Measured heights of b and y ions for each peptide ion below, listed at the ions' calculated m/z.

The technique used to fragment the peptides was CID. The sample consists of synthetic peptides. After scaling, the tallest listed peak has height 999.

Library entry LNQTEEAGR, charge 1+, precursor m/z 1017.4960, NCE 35
303.178 460 y3
356.193 40 b3
432.220 999 y4
457.241 90 b4
561.263 290 y5
586.283 100 b5
662.310 380 y6
715.326 110 b6
786.363 270 b7
790.369 559 y7
843.384 320 b8
904.412 300 y8

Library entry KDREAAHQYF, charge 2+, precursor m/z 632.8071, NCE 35
244.129 20 b2
329.150 30 y2
400.230 20 b3
404.707 90 b7(2+)
457.208 40 y3
468.736 509 b8(2+)
511.246 60 y8(2+)
529.273 30 b4
550.268 999 b9(2+)
568.760 120 y9(2+)
594.267 80 y4
600.310 60 b5
665.304 20 y5
671.347 90 b6
736.341 10 y6
808.406 260 b7
865.384 20 y7
936.465 100 b8
1021.485 70 y8
1136.512 20 y9

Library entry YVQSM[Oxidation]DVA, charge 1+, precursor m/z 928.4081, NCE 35
391.198 20 b3
478.230 40 b4
538.218 50 y5
625.265 60 b5
666.276 120 y6
740.292 240 b6
839.360 999 b7

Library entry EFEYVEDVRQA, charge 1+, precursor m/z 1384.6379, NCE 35
473.283 999 y4
588.310 170 y5
717.353 20 y6
816.421 10 y7
912.362 40 b7
979.484 609 y8
1011.431 30 b8
1108.527 130 y9
1167.532 330 b9
1255.595 539 y10
1295.590 270 b10